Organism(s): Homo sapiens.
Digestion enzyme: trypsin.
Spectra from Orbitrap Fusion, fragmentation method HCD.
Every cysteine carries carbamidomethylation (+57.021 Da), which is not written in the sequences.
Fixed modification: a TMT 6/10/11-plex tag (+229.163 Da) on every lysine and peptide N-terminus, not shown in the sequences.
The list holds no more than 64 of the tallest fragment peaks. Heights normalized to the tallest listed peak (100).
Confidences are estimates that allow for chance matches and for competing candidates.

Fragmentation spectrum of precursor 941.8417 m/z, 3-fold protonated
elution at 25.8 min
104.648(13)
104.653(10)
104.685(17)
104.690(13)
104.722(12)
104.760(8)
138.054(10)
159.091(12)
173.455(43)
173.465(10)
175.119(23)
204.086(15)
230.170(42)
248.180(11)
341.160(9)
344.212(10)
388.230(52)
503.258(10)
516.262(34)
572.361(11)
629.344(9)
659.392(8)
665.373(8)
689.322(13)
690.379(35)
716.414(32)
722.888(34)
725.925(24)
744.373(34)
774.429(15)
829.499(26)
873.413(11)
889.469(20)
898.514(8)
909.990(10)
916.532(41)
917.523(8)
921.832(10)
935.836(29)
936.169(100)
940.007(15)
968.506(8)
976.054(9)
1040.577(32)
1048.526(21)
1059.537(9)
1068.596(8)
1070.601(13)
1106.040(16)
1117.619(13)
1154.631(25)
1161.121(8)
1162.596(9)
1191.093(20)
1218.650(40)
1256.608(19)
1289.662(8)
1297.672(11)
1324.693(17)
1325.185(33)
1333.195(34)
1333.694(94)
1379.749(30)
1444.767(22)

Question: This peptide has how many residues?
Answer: Length: 19 residues.

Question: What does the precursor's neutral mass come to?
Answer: The m/z less the proton mass (1.00728), all multiplied by 3, is 2822.503 Da.

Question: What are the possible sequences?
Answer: NGDLDEVKDYVAKGEDVNR [secure, 99%]

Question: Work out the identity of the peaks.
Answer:
mz,ion
175.119,y1
230.170,whole tag
344.212,b1
388.230,y3
503.258,y4
516.262,b3
572.361,internal VKD
629.344,b4
665.373,b8^2+
689.322,y6
690.379,y10^2+
722.888,b9^2+
744.373,b5
873.413,b6
889.469,b12^2+
917.523,y12-H2O^2+
935.836,precursor-H2O^3+
936.169,precursor-NH3^3+
976.054,y13^2+
1040.577,y14^2+
1117.619,y8
1154.631,y16^2+
1161.121,b15^2+
1218.650,b16^2+
1379.749,y10
1444.767,b9